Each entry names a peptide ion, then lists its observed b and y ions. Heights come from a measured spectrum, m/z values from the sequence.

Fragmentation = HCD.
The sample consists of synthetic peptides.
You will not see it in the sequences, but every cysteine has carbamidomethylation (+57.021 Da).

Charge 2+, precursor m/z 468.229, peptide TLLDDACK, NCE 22
147.113 1 [y1] / 215.139 40 [b2] / 307.143 2 [y2] / 328.223 3 [b3] / 361.163 5 [y6²⁺] / 378.181 2 [y3] / 417.705 3 [y7²⁺] / 443.250 1 [b4] / 493.208 4 [y4] / 608.234 21 [y5]
721.319 100 [y6] / 834.403 3 [y7]

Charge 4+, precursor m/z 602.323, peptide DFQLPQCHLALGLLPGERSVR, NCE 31
175.119 4 [y1] / 259.164 1 [y4²⁺] / 263.103 11 [b2] / 361.219 1 [y3] / 391.161 16 [b3] / 400.722 3 [y7²⁺] / 457.264 2 [y8²⁺] / 504.245 2 [b4] / 506.635 1 [y14³⁺] / 513.806 1 [y9²⁺]
517.320 1 [y4] / 542.317 9 [y10²⁺] / 559.979 4 [y15³⁺] / 598.859 9 [y11²⁺] / 601.298 1 [b5] / 602.665 5 [y16³⁺] / 634.378 19 [y12²⁺] / 635.016 100 [y17³⁺] / 672.711 23 [y18³⁺] / 690.920 11 [y13²⁺]
715.397 2 [y19³⁺] / 759.449 13 [y14²⁺] / 800.437 2 [y7] / 839.464 18 [y15²⁺] / 903.494 4 [y16²⁺] / 913.521 1 [y8] / 952.020 10 [y17²⁺]

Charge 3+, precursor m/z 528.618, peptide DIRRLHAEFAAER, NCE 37
175.119 100 [y1] / 229.118 5 [b2] / 271.164 4 [b4²⁺] / 304.162 5 [y2] / 375.199 7 [y3] / 385.219 3 [b3] / 396.235 7 [b6²⁺] / 446.236 21 [y4] / 465.725 6 [y8²⁺] / 496.275 14 [b8²⁺]
541.320 4 [b4] / 569.809 13 [b9²⁺] / 593.304 41 [y5] / 600.318 7 [y10²⁺] / 605.328 30 [b10²⁺] / 640.847 17 [b11²⁺] / 705.368 16 [b12²⁺] / 722.347 28 [y6] / 793.384 34 [y7] / 930.443 4 [y8]

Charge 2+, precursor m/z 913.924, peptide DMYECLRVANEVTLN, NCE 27
133.061 69 [y1] / 246.145 68 [y2] / 247.075 31 [b2] / 347.193 57 [y3] / 410.138 13 [b3] / 539.181 12 [b4] / 626.776 18 [b10²⁺] / 689.346 15 [y6] / 691.297 100 [b11²⁺] / 791.355 64 [b13²⁺]
968.396 27 [b7] / 1067.465 23 [b8] / 1138.502 56 [b9] / 1252.545 31 [b10] / 1381.588 48 [b11] / 1480.656 31 [b12] / 1581.704 14 [b13]

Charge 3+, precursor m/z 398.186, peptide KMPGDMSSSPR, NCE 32
136.589 1 [y2²⁺] / 175.119 34 [y1] / 223.622 1 [y4²⁺] / 260.143 15 [b2] / 272.172 34 [y2] / 357.195 1 [b3] / 359.204 36 [y3] / 374.162 1 [b7²⁺] / 414.217 4 [b4] / 446.236 90 [y4]
529.244 47 [b5] / 533.268 100 [y5] / 660.284 4 [b6] / 664.308 6 [y6] / 779.335 1 [y7] / 836.357 3 [y8]

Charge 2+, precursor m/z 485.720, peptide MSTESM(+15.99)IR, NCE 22
175.119 9 [y1] / 219.080 53 [b2] / 288.203 4 [y2] / 320.127 4 [b3] / 376.684 35 [y6²⁺] / 420.200 12 [y7²⁺] / 435.238 5 [y3] / 449.170 7 [b4] / 522.270 41 [y4] / 651.313 34 [y5]
752.361 100 [y6] / 839.393 85 [y7]

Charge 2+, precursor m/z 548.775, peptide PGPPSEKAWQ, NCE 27
147.076 7 [y1] / 155.081 15 [b2] / 252.134 4 [b3] / 333.156 3 [y2] / 349.187 3 [b4] / 382.701 1 [b8²⁺] / 404.193 1 [y3] / 423.211 3 [y7²⁺] / 436.219 2 [b5] / 471.738 100 [y8²⁺]
475.740 9 [b9²⁺] / 500.248 4 [y9²⁺] / 532.288 2 [y4] / 565.262 8 [b6] / 661.330 1 [y5] / 693.357 5 [b7] / 748.362 3 [y6] / 764.394 6 [b8] / 845.415 19 [y7] / 942.468 7 [y8]
950.473 9 [b9] / 999.489 12 [y9]